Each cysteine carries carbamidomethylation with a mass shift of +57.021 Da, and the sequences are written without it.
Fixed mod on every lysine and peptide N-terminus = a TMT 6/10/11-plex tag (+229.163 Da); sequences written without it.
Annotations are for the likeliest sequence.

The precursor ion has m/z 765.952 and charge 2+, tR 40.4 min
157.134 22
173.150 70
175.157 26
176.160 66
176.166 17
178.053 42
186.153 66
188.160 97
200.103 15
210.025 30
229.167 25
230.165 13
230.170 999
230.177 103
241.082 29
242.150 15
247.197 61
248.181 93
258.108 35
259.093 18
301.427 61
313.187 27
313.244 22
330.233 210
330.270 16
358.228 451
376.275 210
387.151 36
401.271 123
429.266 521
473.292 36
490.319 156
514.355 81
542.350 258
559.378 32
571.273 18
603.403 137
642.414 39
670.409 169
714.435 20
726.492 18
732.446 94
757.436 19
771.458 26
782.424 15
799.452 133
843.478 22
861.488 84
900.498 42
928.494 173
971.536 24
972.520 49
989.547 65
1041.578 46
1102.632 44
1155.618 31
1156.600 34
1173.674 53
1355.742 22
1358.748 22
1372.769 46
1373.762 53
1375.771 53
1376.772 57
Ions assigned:
- 376.275: y1 +K
- 490.319: y2 +N
- 603.403: y3 +L
- 732.446: y4 +E
- 861.488: y5 +E
- 989.547: y6 +Q
- 1102.632: y7 +I
- 1173.674: y8 +A
- 358.228: b1 +Q
- 429.266: b2 +A
- 542.350: b3 +I
- 670.409: b4 +Q
- 799.452: b5 +E
- 928.494: b6 +E
- 1041.578: b7 +L
- 1155.618: b8 +N
- 473.292: y2-NH3
- 714.435: y4-H2O
- 843.478: y5-H2O
- 971.536: y6-H2O
- 972.520: y6-NH3
- 782.424: b5-NH3
- 330.233: a1
- 401.271: a2
- 514.355: a3
- 642.414: a4
- 771.458: a5
- 900.498: a6
- 757.436: precursor-NH3++
- 241.082: int EE-H2O
- 242.150: int IQ
- 258.108: int QE
- 259.093: int EE
- 313.187: int AIQ
- 387.151: int QEE
- 230.170: tag ion
Proposed peptide: QAIQEELNK (prob. 0.99)
Modified residues: only the fixed ones; Elemental formula: C61[13C]8H117N15[15N]2O21; Theoretical neutral mass: 1529.8819 Da; Matched intensity: 79%; Cleavages seen: 8 of 8; Protein match: Serine/threonine-protein kinase MRCK alpha (Cdc42bpa, Q3UU96); Protein positions: 894-902; Species: Mus musculus; Observed mass: 1529.889 Da

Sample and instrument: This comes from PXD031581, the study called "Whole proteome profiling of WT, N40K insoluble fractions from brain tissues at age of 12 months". Sampled organism(s): Mus musculus. Sample details: run type: fraction series; material: hippocampus; time: 12 months of age; extract: RIPA-insoluble fraction (8 M urea, 2% SDS); tmt mix: wild type and N40K transgenic; fraction: 36. Cleavage enzyme: trypsin. Instrument: Q Exactive HF (fragmentation by HCD).